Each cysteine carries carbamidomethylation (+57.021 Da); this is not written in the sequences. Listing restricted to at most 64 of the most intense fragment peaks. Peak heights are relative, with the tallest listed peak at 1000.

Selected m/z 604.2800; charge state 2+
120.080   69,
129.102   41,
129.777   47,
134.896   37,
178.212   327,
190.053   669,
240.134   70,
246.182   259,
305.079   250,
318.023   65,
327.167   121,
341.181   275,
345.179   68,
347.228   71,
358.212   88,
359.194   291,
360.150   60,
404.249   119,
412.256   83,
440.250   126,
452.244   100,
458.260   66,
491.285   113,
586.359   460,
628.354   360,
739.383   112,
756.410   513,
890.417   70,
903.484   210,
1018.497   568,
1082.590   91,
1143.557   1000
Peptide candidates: {"[+42.0106]-M[+15.9949]DFQNRPGGK": "99%"}
Modifications: acetylation on the N-terminus and oxidation on M1 | Elemental formula: C50H78N16O17S | Precursor mass error: +0.2 ppm | Bonds covered: 5 of 9 | Measured neutral mass: 1206.545 Da | Order not fixed by the main ion series: N5-R6, P7-K10
Fragment matches: 120.080 imm(F); 129.102 y1-H2O; 190.053 b1; 305.079 b2; 341.181 y4-NH3; 358.212 y4; 452.244 y8++; 628.354 y6; 739.383 y7-NH3; 756.410 y7; 903.484 y8; 1018.497 y9

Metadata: The study's record names Spodoptera frugiperda and Trichoplusia ni. The sample: strain: High Five; material: cells; extract: tryptic peptides, high pH reversed-phase prefractionated; method: MaxQuant Andromeda peak list, HCD FTMS. Proteins were subjected to digestion with trypsin. Note that fragments of known charge are reported as if singly charged.